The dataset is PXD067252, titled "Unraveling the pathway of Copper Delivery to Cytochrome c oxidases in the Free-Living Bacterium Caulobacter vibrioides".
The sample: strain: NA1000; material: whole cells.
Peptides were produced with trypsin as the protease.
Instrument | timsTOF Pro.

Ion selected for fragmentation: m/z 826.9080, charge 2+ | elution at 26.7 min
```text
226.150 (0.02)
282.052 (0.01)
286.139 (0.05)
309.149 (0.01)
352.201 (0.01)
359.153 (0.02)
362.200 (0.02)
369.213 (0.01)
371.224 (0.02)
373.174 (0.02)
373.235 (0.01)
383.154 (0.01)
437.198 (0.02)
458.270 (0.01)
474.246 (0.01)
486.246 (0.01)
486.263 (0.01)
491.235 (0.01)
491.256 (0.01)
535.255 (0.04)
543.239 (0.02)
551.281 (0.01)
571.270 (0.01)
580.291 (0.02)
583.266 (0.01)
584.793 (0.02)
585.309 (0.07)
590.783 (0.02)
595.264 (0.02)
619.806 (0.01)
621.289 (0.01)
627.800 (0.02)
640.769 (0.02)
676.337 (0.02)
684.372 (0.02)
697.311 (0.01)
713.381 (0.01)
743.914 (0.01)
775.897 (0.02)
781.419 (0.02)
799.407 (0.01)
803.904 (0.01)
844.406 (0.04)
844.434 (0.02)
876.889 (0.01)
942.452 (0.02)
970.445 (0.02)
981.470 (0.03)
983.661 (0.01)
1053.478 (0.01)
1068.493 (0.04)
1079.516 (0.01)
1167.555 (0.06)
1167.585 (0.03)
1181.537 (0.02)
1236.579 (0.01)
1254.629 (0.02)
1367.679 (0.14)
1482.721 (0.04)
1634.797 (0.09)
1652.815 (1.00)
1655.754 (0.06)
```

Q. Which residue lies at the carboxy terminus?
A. Arginine, written R.

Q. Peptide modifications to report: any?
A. Yes. What should be reported: carbamidomethylation on C9.

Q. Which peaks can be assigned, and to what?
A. 585.309 -> y5; 684.372 -> y6; 844.406 -> y7; 981.470 -> y8; 491.235 -> y8^2+; 1167.555 -> y10; 627.800 -> y11^2+; 1367.679 -> y12; 1482.721 -> y13; 286.139 -> b3; 486.263 -> b5; 1068.493 -> b10; 1236.579 -> y11-H2O; 1652.815 -> parent

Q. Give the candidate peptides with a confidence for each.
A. GIDLSVSHC[Carbamidomethyl]VSHSVR
Probability: 0.99

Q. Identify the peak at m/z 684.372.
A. The peak at m/z 684.372 comes from y6, that is, the last 6 residues (VSHSVR), charge 1+.

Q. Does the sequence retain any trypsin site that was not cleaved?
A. Missed cleavages: none.